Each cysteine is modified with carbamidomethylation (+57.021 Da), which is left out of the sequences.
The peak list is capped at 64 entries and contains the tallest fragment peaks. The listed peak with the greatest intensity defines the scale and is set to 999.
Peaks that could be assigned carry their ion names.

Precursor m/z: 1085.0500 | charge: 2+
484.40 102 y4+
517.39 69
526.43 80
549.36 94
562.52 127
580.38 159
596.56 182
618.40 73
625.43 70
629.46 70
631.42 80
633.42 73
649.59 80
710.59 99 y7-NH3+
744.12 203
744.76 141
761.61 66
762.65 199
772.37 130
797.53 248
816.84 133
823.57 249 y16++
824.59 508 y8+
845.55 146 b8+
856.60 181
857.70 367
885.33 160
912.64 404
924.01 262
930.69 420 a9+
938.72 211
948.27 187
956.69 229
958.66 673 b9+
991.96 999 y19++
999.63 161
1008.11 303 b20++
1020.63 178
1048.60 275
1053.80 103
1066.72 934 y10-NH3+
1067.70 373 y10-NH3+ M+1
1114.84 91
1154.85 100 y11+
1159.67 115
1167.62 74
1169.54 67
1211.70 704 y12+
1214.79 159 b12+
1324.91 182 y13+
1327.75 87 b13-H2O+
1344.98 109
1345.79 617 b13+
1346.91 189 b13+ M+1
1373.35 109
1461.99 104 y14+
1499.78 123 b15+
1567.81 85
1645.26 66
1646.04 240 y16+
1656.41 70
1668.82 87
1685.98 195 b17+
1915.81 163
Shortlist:
#1 ADK[Label:13C(6)15N(2)]SNPSHIGAQMPGSVTEVK[Label:13C(6)15N(2)]: confident
Calculated monoisotopic mass: 2168.0867 Da
Explained intensity: 55%
Cleavages seen: 11 of 20
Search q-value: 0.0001
Protein: Pyruvate carboxylase (pycA, A0A0H3JRU9)
Position in protein: 1072-1092

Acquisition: Derived from Staphylococcus aureus subsp. aureus str. Newman. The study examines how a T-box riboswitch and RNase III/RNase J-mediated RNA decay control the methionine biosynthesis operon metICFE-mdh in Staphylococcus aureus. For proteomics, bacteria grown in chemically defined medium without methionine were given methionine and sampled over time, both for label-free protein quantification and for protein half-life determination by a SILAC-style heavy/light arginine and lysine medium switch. Experimental condition: strain: Newman; material: cells; medium: chemically defined medium without methionine; treatment: methionine addition after methionine deprivation; dose: 10 mM methionine. Protease used: trypsin. Low-resolution MS/MS; allow 0.5 m/z on fragment masses.